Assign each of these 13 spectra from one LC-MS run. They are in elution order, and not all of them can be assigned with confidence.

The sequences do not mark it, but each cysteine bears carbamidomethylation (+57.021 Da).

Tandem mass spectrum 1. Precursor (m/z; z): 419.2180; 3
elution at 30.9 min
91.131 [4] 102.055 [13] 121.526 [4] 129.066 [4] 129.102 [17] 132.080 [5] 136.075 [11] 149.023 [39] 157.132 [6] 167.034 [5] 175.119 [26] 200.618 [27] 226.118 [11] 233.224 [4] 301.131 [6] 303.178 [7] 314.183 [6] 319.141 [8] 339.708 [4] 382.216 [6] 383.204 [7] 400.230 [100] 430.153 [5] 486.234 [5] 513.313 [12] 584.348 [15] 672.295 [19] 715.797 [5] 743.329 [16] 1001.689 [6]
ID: NKAN[Deamidated]GGEALPQR (strong)
Peak identities:
91.131 [4][?] 102.055 [13][Imm-E] 121.526 [4][?] 129.066 [4][?] 129.102 [17][?] 132.080 [5][?] 136.075 [11][?] 149.023 [39][?] 157.132 [6][?] 167.034 [5][?] 175.119 [26][y1] 200.618 [27][y3²⁺] 226.118 [11][b2-NH3] 233.224 [4][?] 301.131 [6][?] 303.178 [7][y2] 314.183 [6][b3] 319.141 [8][?] 339.708 [4][?] 382.216 [6][y3-H2O] 383.204 [7][y3-NH3] 400.230 [100][y3] 430.153 [5][?] 486.234 [5][b5] 513.313 [12][y4] 584.348 [15][y5] 672.295 [19][b7] 715.797 [5][?] 743.329 [16][b8] 1001.689 [6][?]

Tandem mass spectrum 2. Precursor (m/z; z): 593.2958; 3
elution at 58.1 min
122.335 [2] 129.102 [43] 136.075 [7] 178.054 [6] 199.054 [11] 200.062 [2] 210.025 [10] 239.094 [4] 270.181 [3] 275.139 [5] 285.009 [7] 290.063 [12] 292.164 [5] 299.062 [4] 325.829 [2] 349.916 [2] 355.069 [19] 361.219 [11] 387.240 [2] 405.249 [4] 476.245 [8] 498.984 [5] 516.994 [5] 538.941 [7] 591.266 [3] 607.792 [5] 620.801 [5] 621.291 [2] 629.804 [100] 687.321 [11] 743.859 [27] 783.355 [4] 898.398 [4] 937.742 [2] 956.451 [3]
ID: YKLDPSTPREN[Deamidated]DVSR (strong)
Peak identities:
122.335 [2][?] 129.102 [43][?] 136.075 [7][Imm-Y] 178.054 [6][?] 199.054 [11][?] 200.062 [2][?] 210.025 [10][?] 239.094 [4][?] 270.181 [3][?] 275.139 [5][b2-NH3] 285.009 [7][?] 290.063 [12][?] 292.164 [5][b2] 299.062 [4][?] 325.829 [2][?] 349.916 [2][?] 355.069 [19][?] 361.219 [11][y3] 387.240 [2][b3-H2O] 405.249 [4][b3] 476.245 [8][y4] 498.984 [5][?] 516.994 [5][?] 538.941 [7][y14³⁺] 591.266 [3][y5] 607.792 [5][?] 620.801 [5][y11-H2O²⁺] 621.291 [2][y11-NH3²⁺] 629.804 [100][y11²⁺] 687.321 [11][y12²⁺] 743.859 [27][y13²⁺] 783.355 [4][?] 898.398 [4][?] 937.742 [2][?] 956.451 [3][?]

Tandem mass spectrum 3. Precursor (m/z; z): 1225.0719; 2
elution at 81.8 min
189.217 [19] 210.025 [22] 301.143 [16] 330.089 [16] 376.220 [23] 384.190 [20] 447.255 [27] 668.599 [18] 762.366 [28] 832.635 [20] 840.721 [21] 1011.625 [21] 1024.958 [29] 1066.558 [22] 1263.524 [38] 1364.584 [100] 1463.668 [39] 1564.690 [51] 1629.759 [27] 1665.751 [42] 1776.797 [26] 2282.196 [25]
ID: LTAGGPGTQTTVTGAEEDGEEASAAK with an M+1 precursor (strong)
Peak identities:
189.217 [19][?] 210.025 [22][?] 301.143 [16][?] 330.089 [16][?] 376.220 [23][y4] 384.190 [20][internal PGTQ] 447.255 [27][y5] 668.599 [18][?] 762.366 [28][y8] 832.635 [20][?] 840.721 [21][?] 1011.625 [21][?] 1024.958 [29][y21²⁺] 1066.558 [22][b12-H2O] 1263.524 [38][y13] 1364.584 [100][y14] 1463.668 [39][y15] 1564.690 [51][y16] 1629.759 [27][?] 1665.751 [42][y17] 1776.797 [26][y18-NH3] 2282.196 [25][?]

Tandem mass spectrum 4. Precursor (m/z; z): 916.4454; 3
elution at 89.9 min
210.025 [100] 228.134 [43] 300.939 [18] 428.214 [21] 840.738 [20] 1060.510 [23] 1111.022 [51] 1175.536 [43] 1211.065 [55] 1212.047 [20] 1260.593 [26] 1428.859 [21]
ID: GAVVAETSEASGVKDVALQEASHGEQR with a sodium ion in place of a proton (+21.982 Da) (unlocalised) (weak)
Peak identities:
210.025 [100][?] 228.134 [43][b3] 300.939 [18][?] 428.214 [21][?] 840.738 [20][y24³⁺] 1060.510 [23][y20²⁺] 1111.022 [51][y21²⁺] 1175.536 [43][y22²⁺] 1211.065 [55][y23²⁺] 1212.047 [20][?] 1260.593 [26][y24²⁺] 1428.859 [21][?]

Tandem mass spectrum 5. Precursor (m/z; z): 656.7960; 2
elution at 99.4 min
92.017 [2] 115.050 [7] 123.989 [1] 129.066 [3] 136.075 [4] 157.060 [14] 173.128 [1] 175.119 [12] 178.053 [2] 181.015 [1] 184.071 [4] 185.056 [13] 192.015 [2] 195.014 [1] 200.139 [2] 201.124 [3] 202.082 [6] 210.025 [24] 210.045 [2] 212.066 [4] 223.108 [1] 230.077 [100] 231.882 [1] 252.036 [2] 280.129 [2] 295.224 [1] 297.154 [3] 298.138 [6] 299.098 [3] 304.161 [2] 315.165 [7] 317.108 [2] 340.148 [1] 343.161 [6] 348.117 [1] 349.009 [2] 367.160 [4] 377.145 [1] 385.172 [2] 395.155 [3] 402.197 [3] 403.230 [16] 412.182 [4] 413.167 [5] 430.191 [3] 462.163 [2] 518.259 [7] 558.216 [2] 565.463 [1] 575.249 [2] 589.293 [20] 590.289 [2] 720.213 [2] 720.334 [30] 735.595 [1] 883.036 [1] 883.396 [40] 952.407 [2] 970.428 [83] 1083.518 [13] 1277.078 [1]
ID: NN[Deamidated]ISYMADVER (moderate); N[Deamidated]NISYMADVER (very weak)
Peak identities for the first candidate:
92.017 [2][?] 115.050 [7][?] 123.989 [1][?] 129.066 [3][?] 136.075 [4][Imm-Y] 157.060 [14][?] 173.128 [1][internal IS-CO] 175.119 [12][y1] 178.053 [2][?] 181.015 [1][?] 184.071 [4][?] 185.056 [13][?] 192.015 [2][?] 195.014 [1][?] 200.139 [2][?] 201.124 [3][internal IS] 202.082 [6][a2] 210.025 [24][?] 210.045 [2][?] 212.066 [4][b2-H2O] 223.108 [1][?] 230.077 [100][b2] 231.882 [1][?] 252.036 [2][?] 280.129 [2][?] 295.224 [1][?] 297.154 [3][?] 298.138 [6][?] 299.098 [3][?] 304.161 [2][y2] 315.165 [7][a3] 317.108 [2][?] 340.148 [1][?] 343.161 [6][b3] 348.117 [1][?] 349.009 [2][?] 367.160 [4][?] 377.145 [1][?] 385.172 [2][?] 395.155 [3][?] 402.197 [3][a4] 403.230 [16][y3] 412.182 [4][b4-H2O] 413.167 [5][b4-NH3] 430.191 [3][b4] 462.163 [2][?] 518.259 [7][y4] 558.216 [2][?] 565.463 [1][?] 575.249 [2][b5-H2O] 589.293 [20][y5] 590.289 [2][?] 720.213 [2][?] 720.334 [30][y6] 735.595 [1][?] 883.036 [1][?] 883.396 [40][y7] 952.407 [2][?] 970.428 [83][y8] 1083.518 [13][y9] 1277.078 [1][?]

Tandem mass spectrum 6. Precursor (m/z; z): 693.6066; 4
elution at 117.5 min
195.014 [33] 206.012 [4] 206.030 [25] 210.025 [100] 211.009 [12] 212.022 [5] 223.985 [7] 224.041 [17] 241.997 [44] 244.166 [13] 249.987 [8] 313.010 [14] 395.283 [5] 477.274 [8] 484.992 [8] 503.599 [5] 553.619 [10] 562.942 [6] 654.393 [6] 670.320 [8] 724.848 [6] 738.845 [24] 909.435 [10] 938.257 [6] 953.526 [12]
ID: IRDMHREWSQHPLMPVLGDVEPK with an M+1 precursor (weak)
Peak identities:
195.014 [33][?] 206.012 [4][?] 206.030 [25][?] 210.025 [100][?] 211.009 [12][?] 212.022 [5][?] 223.985 [7][?] 224.041 [17][?] 241.997 [44][?] 244.166 [13][y2] 249.987 [8][?] 313.010 [14][?] 395.283 [5][?] 477.274 [8][y9²⁺] 484.992 [8][?] 503.599 [5][?] 553.619 [10][?] 562.942 [6][b13³⁺] 654.393 [6][?] 670.320 [8][b10²⁺] 724.848 [6][?] 738.845 [24][b11²⁺] 909.435 [10][b14²⁺] 938.257 [6][?] 953.526 [12][y9]

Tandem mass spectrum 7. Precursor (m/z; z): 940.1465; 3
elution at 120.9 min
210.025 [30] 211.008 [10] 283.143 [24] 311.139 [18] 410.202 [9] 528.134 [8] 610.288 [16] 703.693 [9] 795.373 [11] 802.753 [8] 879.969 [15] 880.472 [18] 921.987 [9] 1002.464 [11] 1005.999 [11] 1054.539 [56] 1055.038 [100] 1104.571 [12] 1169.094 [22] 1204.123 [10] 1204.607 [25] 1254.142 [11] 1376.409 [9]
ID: YFVAEVPHDVRVEGPQVVPTQYMR with an M+2 precursor (moderate); YFVAEVPHDVRVEGPQ[Deamidated]VVPTQYMR with an M+1 precursor (very weak)
Peak identities for the first candidate:
210.025 [30][?] 211.008 [10][?] 283.143 [24][a2] 311.139 [18][b2] 410.202 [9][b3] 528.134 [8][?] 610.288 [16][b5] 703.693 [9][?] 795.373 [11][y6] 802.753 [8][?] 879.969 [15][y15²⁺] 880.472 [18][y15²⁺ 13C] 921.987 [9][?] 1002.464 [11][?] 1005.999 [11][y17²⁺] 1054.539 [56][y18²⁺] 1055.038 [100][y18²⁺ 13C] 1104.571 [12][y9-NH3] 1169.094 [22][?] 1204.123 [10][y21²⁺] 1204.607 [25][?] 1254.142 [11][?] 1376.409 [9][?]

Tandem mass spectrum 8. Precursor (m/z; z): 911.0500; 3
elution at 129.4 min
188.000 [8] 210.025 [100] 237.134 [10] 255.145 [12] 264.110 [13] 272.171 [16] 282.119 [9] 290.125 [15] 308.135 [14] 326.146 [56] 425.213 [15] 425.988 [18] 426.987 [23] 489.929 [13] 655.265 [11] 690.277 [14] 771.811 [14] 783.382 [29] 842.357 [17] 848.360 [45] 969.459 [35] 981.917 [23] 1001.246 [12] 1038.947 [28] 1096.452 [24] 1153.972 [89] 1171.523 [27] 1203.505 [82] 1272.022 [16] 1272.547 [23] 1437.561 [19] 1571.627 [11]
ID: STHVDDNPSTFSSYSDWSYFNPR plus a sodium ion in place of a proton (+21.982 Da), site not determined (weak)
Peak identities:
188.000 [8][?] 210.025 [100][?] 237.134 [10][internal HV] 255.145 [12][y2-NH3] 264.110 [13][?] 272.171 [16][y2] 282.119 [9][?] 290.125 [15][?] 308.135 [14][b3-H2O] 326.146 [56][b3] 425.213 [15][b4] 425.988 [18][?] 426.987 [23][?] 489.929 [13][?] 655.265 [11][b6] 690.277 [14][?] 771.811 [14][?] 783.382 [29][y6] 842.357 [17][?] 848.360 [45][b8-H2O] 969.459 [35][y7] 981.917 [23][y16²⁺] 1001.246 [12][?] 1038.947 [28][y17²⁺] 1096.452 [24][y18²⁺] 1153.972 [89][y19²⁺] 1171.523 [27][?] 1203.505 [82][y20²⁺] 1272.022 [16][y21²⁺] 1272.547 [23][?] 1437.561 [19][?] 1571.627 [11][?]

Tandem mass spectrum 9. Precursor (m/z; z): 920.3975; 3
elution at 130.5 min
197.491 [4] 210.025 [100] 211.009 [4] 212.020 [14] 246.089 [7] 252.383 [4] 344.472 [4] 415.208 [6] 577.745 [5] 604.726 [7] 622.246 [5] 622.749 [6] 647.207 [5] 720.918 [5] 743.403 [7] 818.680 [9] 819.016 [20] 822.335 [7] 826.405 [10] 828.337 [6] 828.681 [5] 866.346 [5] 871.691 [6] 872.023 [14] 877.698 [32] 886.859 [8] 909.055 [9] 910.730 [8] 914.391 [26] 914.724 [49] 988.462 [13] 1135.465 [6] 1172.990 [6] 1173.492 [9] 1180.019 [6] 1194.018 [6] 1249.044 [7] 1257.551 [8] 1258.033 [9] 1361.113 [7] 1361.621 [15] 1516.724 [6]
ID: NMGVAPRFDVWNESYEPWQHMK, carrying a calcium ion in place of two protons (+37.947 Da) at an undetermined site (weak)
Peak identities:
197.491 [4][?] 210.025 [100][?] 211.009 [4][?] 212.020 [14][?] 246.089 [7][b2] 252.383 [4][?] 344.472 [4][?] 415.208 [6][y3] 577.745 [5][?] 604.726 [7][?] 622.246 [5][y9²⁺] 622.749 [6][y9²⁺ 13C] 647.207 [5][?] 720.918 [5][?] 743.403 [7][?] 818.680 [9][?] 819.016 [20][?] 822.335 [7][?] 826.405 [10][y6] 828.337 [6][?] 828.681 [5][?] 866.346 [5][?] 871.691 [6][?] 872.023 [14][?] 877.698 [32][?] 886.859 [8][?] 909.055 [9][?] 910.730 [8][?] 914.391 [26][prec-H2O³⁺] 914.724 [49][prec-NH3³⁺] 988.462 [13][b9] 1135.465 [6][y17-NH3²⁺] 1172.990 [6][b19²⁺] 1173.492 [9][b19²⁺ 13C] 1180.019 [6][?] 1194.018 [6][?] 1249.044 [7][y20-NH3²⁺] 1257.551 [8][y20²⁺] 1258.033 [9][?] 1361.113 [7][?] 1361.621 [15][?] 1516.724 [6][b13]

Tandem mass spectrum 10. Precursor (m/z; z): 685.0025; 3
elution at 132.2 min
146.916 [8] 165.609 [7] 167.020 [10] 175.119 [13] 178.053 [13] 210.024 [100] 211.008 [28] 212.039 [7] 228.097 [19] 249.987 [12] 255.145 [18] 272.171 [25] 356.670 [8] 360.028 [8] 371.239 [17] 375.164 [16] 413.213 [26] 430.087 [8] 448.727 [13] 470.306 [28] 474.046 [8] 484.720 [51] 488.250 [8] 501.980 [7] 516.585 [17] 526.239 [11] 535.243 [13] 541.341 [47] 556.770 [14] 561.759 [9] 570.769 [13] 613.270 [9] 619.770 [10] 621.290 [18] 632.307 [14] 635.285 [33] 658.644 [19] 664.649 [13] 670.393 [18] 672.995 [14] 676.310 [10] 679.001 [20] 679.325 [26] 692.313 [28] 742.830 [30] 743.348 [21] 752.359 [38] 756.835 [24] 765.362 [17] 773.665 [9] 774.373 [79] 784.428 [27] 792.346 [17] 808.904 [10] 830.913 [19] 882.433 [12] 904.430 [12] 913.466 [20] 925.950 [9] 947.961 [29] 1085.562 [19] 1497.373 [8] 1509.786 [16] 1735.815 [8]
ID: GTSFLPVIDTAENEAVVPR, carrying a calcium ion in place of two protons (+37.947 Da) at an undetermined site (strong)
Protein match: Transketolase-like pyrimidine-binding domain-containing protein (ECC02_003655, A0A7J6YAD1)
Peak identities:
146.916 [8][?] 165.609 [7][?] 167.020 [10][?] 175.119 [13][y1] 178.053 [13][?] 210.024 [100][?] 211.008 [28][?] 212.039 [7][?] 228.097 [19][b3-H2O] 249.987 [12][?] 255.145 [18][y2-NH3] 272.171 [25][y2] 356.670 [8][?] 360.028 [8][?] 371.239 [17][y3] 375.164 [16][b4-H2O] 413.213 [26][?] 430.087 [8][?] 448.727 [13][y8-NH3²⁺] 470.306 [28][y4] 474.046 [8][?] 484.720 [51][?] 488.250 [8][b5-H2O] 501.980 [7][?] 516.585 [17][?] 526.239 [11][?] 535.243 [13][?] 541.341 [47][y5] 556.770 [14][?] 561.759 [9][?] 570.769 [13][?] 613.270 [9][?] 619.770 [10][y11²⁺] 621.290 [18][?] 632.307 [14][y17³⁺] 635.285 [33][?] 658.644 [19][?] 664.649 [13][?] 670.393 [18][y6] 672.995 [14][?] 676.310 [10][y12²⁺] 679.001 [20][prec-H2O³⁺] 679.325 [26][prec-NH3³⁺] 692.313 [28][?] 742.830 [30][?] 743.348 [21][?] 752.359 [38][?] 756.835 [24][?] 765.362 [17][y14-H2O²⁺] 773.665 [9][?] 774.373 [79][y14²⁺] 784.428 [27][y7] 792.346 [17][?] 808.904 [10][?] 830.913 [19][y15²⁺] 882.433 [12][?] 904.430 [12][?] 913.466 [20][y8] 925.950 [9][?] 947.961 [29][y17²⁺] 1085.562 [19][y10] 1497.373 [8][?] 1509.786 [16][?] 1735.815 [8][?]

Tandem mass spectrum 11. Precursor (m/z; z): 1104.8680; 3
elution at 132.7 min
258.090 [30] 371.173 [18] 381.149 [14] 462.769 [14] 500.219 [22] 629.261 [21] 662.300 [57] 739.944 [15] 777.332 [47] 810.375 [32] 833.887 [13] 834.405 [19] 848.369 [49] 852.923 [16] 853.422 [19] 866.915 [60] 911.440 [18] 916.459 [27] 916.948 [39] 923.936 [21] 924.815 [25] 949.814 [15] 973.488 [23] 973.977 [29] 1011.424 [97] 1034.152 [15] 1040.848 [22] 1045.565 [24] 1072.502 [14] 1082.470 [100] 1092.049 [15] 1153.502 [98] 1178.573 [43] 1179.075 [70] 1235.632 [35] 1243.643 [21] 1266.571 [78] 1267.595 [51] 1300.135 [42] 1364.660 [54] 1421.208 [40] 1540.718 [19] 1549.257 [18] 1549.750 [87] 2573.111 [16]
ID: VNPCLEELSSYRQQ[Deamidated]QLVLAAYADACAQGR with an M+1 precursor (very weak); VNPCLEELSSYRQQQ[Deamidated]LVLAAYADACAQGR with an M+1 precursor (very weak); VNPCLEELSSYRQ[Deamidated]QQLVLAAYADACAQGR with an M+1 precursor (very weak)
Protein match: Uncharacterized protein (C3747_22g313, A0A2V2X822)
Peak identities for the first candidate:
258.090 [30][internal PC] 371.173 [18][internal PCL] 381.149 [14][?] 462.769 [14][?] 500.219 [22][internal PCLE] 629.261 [21][internal PCLEE] 662.300 [57][y6] 739.944 [15][?] 777.332 [47][y7] 810.375 [32][?] 833.887 [13][?] 834.405 [19][?] 848.369 [49][y8] 852.923 [16][?] 853.422 [19][?] 866.915 [60][?] 911.440 [18][?] 916.459 [27][?] 916.948 [39][?] 923.936 [21][y17-NH3²⁺] 924.815 [25][?] 949.814 [15][?] 973.488 [23][?] 973.977 [29][b16²⁺] 1011.424 [97][y9] 1034.152 [15][?] 1040.848 [22][?] 1045.565 [24][?] 1072.502 [14][?] 1082.470 [100][y10] 1092.049 [15][y19²⁺] 1153.502 [98][y11] 1178.573 [43][?] 1179.075 [70][y21²⁺] 1235.632 [35][y22²⁺] 1243.643 [21][?] 1266.571 [78][y12] 1267.595 [51][?] 1300.135 [42][y23²⁺] 1364.660 [54][y24²⁺] 1421.208 [40][y25²⁺] 1540.718 [19][b27²⁺] 1549.257 [18][?] 1549.750 [87][y27²⁺] 2573.111 [16][?]

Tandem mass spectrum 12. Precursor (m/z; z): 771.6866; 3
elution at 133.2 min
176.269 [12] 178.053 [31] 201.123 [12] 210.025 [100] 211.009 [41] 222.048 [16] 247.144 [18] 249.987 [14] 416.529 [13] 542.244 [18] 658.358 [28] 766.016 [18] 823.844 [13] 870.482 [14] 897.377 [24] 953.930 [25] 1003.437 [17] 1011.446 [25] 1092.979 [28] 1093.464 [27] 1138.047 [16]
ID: KYDLFGYEVDTNTAPWVEK and a potassium ion in place of a proton (+37.956 Da), position not fixed by the fragments (weak)
Peak identities:
176.269 [12][?] 178.053 [31][?] 201.123 [12][?] 210.025 [100][?] 211.009 [41][?] 222.048 [16][?] 247.144 [18][?] 249.987 [14][?] 416.529 [13][?] 542.244 [18][?] 658.358 [28][y5] 766.016 [18][prec-NH3³⁺] 823.844 [13][y14²⁺] 870.482 [14][?] 897.377 [24][y15²⁺] 953.930 [25][y16²⁺] 1003.437 [17][?] 1011.446 [25][y17²⁺] 1092.979 [28][y18²⁺] 1093.464 [27][?] 1138.047 [16][?]

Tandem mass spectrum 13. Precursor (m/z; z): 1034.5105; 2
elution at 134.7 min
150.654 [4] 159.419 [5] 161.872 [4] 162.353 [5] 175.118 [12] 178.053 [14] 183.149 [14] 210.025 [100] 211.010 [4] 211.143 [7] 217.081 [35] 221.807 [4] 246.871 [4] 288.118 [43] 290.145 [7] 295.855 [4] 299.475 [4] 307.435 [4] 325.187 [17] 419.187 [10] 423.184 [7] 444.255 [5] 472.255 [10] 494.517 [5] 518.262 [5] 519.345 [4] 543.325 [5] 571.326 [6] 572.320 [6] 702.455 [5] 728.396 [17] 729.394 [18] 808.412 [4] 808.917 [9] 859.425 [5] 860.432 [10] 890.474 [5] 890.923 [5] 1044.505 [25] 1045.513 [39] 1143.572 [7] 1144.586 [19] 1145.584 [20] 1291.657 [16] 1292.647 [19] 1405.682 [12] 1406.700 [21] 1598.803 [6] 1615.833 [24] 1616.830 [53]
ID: SEAYPLN[Deamidated]FVGQMPLVEDR with an M+2 precursor (strong)
Peak identities:
150.654 [4][?] 159.419 [5][?] 161.872 [4][?] 162.353 [5][?] 175.118 [12][y1] 178.053 [14][?] 183.149 [14][?] 210.025 [100][?] 211.010 [4][?] 211.143 [7][?] 217.081 [35][b2] 221.807 [4][?] 246.871 [4][?] 288.118 [43][b3] 290.145 [7][y2] 295.855 [4][?] 299.475 [4][?] 307.435 [4][?] 325.187 [17][?] 419.187 [10][y3] 423.184 [7][?] 444.255 [5][?] 472.255 [10][?] 494.517 [5][?] 518.262 [5][y4] 519.345 [4][?] 543.325 [5][?] 571.326 [6][?] 572.320 [6][?] 702.455 [5][?] 728.396 [17][y6] 729.394 [18][y6 13C] 808.412 [4][y14²⁺] 808.917 [9][y14²⁺ 13C] 859.425 [5][y7] 860.432 [10][y7 13C] 890.474 [5][?] 890.923 [5][?] 1044.505 [25][y9] 1045.513 [39][y9 13C] 1143.572 [7][y10] 1144.586 [19][y10 13C] 1145.584 [20][y10 13C2] 1291.657 [16][?] 1292.647 [19][?] 1405.682 [12][y12] 1406.700 [21][?] 1598.803 [6][y14-NH3] 1615.833 [24][y14] 1616.830 [53][y14 13C]

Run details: Species listed for the study: Leishmania tarentolae and Trypanosoma cruzi cruzi. The protein sample was treated with trypsin for digestion. Instrument used: Q Exactive.